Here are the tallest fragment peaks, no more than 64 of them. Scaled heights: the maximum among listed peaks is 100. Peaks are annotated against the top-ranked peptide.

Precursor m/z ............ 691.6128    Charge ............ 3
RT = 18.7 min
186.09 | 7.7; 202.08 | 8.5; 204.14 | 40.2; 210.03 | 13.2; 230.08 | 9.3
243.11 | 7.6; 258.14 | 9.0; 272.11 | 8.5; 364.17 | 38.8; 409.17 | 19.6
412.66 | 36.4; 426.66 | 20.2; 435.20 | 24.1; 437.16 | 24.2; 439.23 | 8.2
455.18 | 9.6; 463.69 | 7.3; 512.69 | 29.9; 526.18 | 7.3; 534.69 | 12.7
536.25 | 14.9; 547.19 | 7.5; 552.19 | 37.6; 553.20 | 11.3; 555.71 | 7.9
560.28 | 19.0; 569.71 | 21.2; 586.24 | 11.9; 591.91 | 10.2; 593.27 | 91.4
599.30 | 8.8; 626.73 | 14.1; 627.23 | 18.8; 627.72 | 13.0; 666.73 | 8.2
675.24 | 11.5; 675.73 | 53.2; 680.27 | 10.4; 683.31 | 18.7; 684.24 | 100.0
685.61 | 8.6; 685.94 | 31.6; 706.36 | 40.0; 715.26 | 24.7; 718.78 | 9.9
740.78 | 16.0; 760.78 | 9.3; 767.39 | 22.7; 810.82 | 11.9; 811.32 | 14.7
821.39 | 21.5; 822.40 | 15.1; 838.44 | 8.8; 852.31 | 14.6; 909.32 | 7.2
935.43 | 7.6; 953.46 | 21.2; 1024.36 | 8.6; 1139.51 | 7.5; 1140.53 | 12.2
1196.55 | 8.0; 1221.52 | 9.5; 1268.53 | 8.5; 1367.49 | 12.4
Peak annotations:
202.08,internal DN-28
204.14,y(2)
230.08,internal DN
272.11,a(3)
364.17,y(3)
409.17,a(4)
426.66,b(7)^2+
435.20,y(4)
437.16,b(4)
455.18,b(8)^2+
512.69,b(9)^2+
536.25,y(5)
552.19,b(5)
569.71,b(10)^2+
591.91,y(16)^3+
593.27,y(6)
626.73,b(11)^2+
627.23,b(11)^2+ isotope
675.24,b(12)-18^2+
675.73,b(12)-17^2+
684.24,b(12)^2+
685.61,precursor-18^3+
685.94,precursor-17^3+
706.36,y(7)
715.26,b(6)
740.78,b(13)^2+
760.78,b(14)-17^2+
810.82,b(15)-18^2+
811.32,b(15)-18^2+ isotope
821.39,y(8)
852.31,b(7)
935.43,y(9)
1024.36,b(9)
1221.52,y(12)
1367.49,b(12)
Top candidate: C[Pyro-carbamidomethyl]GVHDYHGDNNDLGTAC[Carbamidomethyl]GK
Confidence in the match: 70%

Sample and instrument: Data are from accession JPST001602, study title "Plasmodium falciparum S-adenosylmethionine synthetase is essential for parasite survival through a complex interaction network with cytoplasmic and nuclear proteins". Conditions of this sample: organism: Plasmodium falciparum; strain: NF54; extract: streptavidin pull-down of biotinylated proteins; method: nanoLC-MS/MS Orbitrap Exploris 480 DDA positive mode. enzyme=trypsin. The method of fragmentation was HCD.